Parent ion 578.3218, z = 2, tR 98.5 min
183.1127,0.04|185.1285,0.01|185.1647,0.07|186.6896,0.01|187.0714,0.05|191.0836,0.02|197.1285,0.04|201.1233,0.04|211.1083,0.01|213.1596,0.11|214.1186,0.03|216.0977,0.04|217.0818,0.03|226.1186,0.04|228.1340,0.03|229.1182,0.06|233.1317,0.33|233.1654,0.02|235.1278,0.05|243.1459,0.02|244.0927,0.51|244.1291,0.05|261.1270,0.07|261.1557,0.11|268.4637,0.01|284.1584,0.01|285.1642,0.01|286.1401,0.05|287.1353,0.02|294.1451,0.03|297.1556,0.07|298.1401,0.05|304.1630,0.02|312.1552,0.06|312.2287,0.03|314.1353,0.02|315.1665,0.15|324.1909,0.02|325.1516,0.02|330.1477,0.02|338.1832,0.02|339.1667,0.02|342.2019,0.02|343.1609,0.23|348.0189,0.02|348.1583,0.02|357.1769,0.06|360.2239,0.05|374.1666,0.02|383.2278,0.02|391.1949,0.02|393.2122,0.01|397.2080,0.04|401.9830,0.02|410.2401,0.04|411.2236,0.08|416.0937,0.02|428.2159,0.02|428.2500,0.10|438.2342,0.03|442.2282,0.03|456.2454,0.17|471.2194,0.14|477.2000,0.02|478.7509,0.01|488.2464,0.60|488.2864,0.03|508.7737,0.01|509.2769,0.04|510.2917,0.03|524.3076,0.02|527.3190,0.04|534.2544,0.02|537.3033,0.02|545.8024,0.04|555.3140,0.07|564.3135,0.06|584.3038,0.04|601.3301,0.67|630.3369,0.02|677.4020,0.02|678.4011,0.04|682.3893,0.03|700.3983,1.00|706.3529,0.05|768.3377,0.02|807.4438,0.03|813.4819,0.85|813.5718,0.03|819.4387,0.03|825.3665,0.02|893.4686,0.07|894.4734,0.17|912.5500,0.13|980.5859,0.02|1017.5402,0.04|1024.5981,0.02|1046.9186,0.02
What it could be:
- GGEVLVLPSER: 0.99
Modifications: none; Elemental formula: C50H86N14O17; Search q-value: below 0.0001; Protein match: Uncharacterized protein (CT2147, Q8KAK9); Position in protein: 357-367; Order not fixed by the main ion series: G1-E3, E10-R11
Matched peaks: 185.16 [int(VL-CO)], 187.07 [int(GE)], 201.12 [int(EV-CO)], 211.11 [int(EV-H2O)], 213.16 [int(VL)], 216.10 [a3], 217.08 [int(SE)], 229.12 [int(EV)], 244.09 [b3], 286.14 [int(GEV)], 287.14 [y2-NH3], 304.16 [y2], 312.23 [int(VLV)], 314.14 [int(PSE)], 315.17 [a4], 324.19 [int(EVL-H2O)], 325.15 [b4-H2O], 342.20 [int(EVL)], 343.16 [b4], 374.17 [y3-NH3], 391.19 [y3], 428.25 [a5], 438.23 [b5-H2O], 456.25 [b5], 471.22 [y4-NH3], 488.25 [y4], 527.32 [a6], 537.30 [b6-H2O], 555.31 [b6], 584.30 [y5-NH3], 601.33 [y5], 682.39 [y6-H2O], 700.40 [y6], 813.48 [y7], 912.55 [y8]
Further peaks fit a co-eluting peptide: M(ox)ISELGFVNK/2 at m/z 577.30, with 261.13 [b2], 261.16 [y2], 348.16 [b3], 360.22 [y3], 477.20 [b4], 564.31 [y5], 677.40 [y6], 893.47 [y8]

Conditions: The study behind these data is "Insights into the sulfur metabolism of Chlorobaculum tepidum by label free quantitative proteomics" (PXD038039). The sample under study is from Chlorobaculum tepidum TLS. Sample details: material: whole cell lysate; time: 40 hours post incubation. Digestion enzyme: trypsin. Fragmentation mode: HCD.